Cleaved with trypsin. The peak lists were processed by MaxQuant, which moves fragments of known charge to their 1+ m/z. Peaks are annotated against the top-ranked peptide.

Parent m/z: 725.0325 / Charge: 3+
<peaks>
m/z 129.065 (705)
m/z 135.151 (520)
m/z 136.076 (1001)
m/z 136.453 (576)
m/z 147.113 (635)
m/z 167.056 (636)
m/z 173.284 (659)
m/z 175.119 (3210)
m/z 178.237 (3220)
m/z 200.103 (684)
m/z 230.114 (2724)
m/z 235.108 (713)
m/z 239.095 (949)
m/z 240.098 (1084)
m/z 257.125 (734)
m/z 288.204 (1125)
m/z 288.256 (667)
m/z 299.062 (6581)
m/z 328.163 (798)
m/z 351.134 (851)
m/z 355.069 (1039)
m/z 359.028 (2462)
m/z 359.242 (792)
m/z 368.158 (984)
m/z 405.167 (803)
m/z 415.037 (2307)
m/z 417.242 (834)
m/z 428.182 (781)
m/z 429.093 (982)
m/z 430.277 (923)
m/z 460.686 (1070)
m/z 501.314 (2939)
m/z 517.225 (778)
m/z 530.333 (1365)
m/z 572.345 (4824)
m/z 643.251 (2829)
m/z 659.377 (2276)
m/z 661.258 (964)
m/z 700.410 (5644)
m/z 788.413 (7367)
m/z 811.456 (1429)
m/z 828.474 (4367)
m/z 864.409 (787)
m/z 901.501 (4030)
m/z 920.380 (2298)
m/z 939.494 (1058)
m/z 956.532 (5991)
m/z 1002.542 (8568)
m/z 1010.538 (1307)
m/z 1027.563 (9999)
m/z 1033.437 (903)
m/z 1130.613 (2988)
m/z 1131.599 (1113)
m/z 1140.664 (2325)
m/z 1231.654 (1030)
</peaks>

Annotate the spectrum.
175.119 y1 +R, 359.242 y3 +LA, 430.277 y4 +A, 501.314 y5 +A, 572.345 y6 +A, 700.410 y7 +Q, 828.474 y8 +Q, 956.532 y9 +Q, 1027.563 y10 +A, 1140.664 y11 +I, 661.258 b5, 1033.437 b8 +MQI, 811.456 y8-NH3, 939.494 y9-NH3, 1010.538 y10-NH3, 240.098 b2-H2O, 368.158 b3-H2O, 643.251 b5-H2O, 230.114 a2, 200.103 internal AQ, 257.125 internal QQ, 328.163 internal AQQ

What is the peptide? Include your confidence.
{"EQQQM[+15.9949]MQIIAQQQAAALAR": "98%"}

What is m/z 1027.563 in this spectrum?
It is y10 at m/z 1027.563: the last 10 residues (AQQQAAALAR), charge 1+.

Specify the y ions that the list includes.
y1, y3, y4, y5, y6, y7, y8, y9, y10 and y11.

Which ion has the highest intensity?
The peak at m/z 1027.563 belongs to y10, i.e. the last 10 residues (AQQQAAALAR), charge 1+.

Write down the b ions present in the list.
b5 and b8.